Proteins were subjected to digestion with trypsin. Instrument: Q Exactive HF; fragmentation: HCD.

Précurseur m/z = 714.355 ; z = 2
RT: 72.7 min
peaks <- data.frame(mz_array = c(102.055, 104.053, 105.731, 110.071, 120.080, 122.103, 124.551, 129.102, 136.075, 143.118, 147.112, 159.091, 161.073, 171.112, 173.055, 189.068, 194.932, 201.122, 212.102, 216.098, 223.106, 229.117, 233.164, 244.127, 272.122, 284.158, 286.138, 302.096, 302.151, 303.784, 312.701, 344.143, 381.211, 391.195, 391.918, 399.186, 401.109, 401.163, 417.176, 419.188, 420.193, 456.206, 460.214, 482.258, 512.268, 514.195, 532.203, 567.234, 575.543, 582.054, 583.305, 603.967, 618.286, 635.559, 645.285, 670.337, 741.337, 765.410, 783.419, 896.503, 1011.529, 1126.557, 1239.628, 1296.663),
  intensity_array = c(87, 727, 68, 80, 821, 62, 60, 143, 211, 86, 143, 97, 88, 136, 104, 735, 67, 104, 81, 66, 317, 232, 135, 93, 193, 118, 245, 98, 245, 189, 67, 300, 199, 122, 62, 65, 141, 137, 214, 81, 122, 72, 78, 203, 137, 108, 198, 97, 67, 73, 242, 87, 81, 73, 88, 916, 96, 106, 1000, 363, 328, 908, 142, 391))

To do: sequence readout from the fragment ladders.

With a charge of 2+, the precursor at m/z 714.355 amounts to 1426.695 Da as a neutral molecule.

y-ion ladder, read starting at the C-terminus, from H2O plus a proton (19.018):
y1 147.112: +128.094 = K
y3 381.211: +234.099 = a gap (could be A + Y, or F + S, or H + P, in either order)
y4 482.258: +101.047 = T
y5 583.305: +101.047 = T
y6 670.337: +87.032 = S
y7 783.419: +113.082 = L/I
y8 896.503: +113.084 = L/I
y9 1011.529: +115.026 = D
y10 1126.557: +115.028 = D
y11 1239.628: +113.071 = L/I
y12 1296.663: +57.035 = G
Beyond the last y ion, up to the whole peptide (MH+): 131.04 = M

With a proton (1.007) as the starting point, the b ladder from the N-terminus reads:
b2 189.068: +188.061 = a gap (could be G + M, or S + T, in either order)
b3 302.151: +113.083 = L/I
b4 417.176: +115.025 = D
b5 532.203: +115.027 = D
b6 645.285: +113.082 = L/I

Together the steps give MGLDDLLSTT(234.099 Da)K, with each open stretch written as its mass. Mass does not tell L from I, so L stands for either.

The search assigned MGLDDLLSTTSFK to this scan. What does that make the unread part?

Gap 234.099 -> SF (234.100)
Its calculated mass is 1426.701 Da, and the precursor gives 1426.695.

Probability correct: 99%
Ions assigned: {"783.42": "y7", "670.34": "y6", "1126.56": "y10", "120.08": "imm. F", "189.07": "b2", "104.05": "imm. M", "1296.66": "y12", "896.50": "y8", "1011.53": "y9", "344.14": "int. LDD", "286.14": "int. GLD", "302.15": "b3", "583.31": "y5", "229.12": "int. LD", "417.18": "b4", "482.26": "y4", "381.21": "y3", "532.20": "b5", "129.10": "y1-H2O", "147.11": "y1", "1239.63": "y11", "401.16": "int. GLDD", "171.11": "int. GL", "514.20": "b5-H2O", "765.41": "y7-H2O", "201.12": "int. LS", "645.29": "b6", "161.07": "a2", "143.12": "int. GL-CO"}